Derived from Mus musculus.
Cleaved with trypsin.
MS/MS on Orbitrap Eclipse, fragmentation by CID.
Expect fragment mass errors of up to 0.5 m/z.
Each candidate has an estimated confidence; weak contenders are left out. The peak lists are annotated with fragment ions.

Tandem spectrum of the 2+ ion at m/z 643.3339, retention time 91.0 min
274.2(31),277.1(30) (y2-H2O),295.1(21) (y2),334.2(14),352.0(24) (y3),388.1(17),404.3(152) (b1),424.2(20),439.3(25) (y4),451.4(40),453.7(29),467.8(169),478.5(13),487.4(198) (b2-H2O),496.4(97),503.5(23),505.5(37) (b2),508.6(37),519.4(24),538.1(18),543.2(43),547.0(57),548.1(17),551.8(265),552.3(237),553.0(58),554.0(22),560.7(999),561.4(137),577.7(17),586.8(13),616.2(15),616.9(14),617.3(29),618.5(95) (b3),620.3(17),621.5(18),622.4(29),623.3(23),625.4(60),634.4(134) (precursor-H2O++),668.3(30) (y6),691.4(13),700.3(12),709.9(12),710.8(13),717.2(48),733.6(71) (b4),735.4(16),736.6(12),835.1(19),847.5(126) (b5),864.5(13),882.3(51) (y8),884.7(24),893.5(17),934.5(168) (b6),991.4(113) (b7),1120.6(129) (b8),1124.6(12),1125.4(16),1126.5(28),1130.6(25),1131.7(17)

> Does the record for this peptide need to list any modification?
Yes. To be listed: a TMTpro tag on the N-terminus.

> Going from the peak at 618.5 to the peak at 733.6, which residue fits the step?
Delta = 115.1; match: aspartate (D) (residue mass 115.0).

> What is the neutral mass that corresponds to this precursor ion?
It is 1284.653 Da, since (m/z − 1.00728) × 2 gives that value.

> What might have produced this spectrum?
[TMTpro]-VTLDNSGEF
P(correct): 99%

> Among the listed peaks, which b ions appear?
b1, b2, b3, b4, b5, b6, b7 and b8.

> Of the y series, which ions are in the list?
y2, y3, y4, y6 and y8.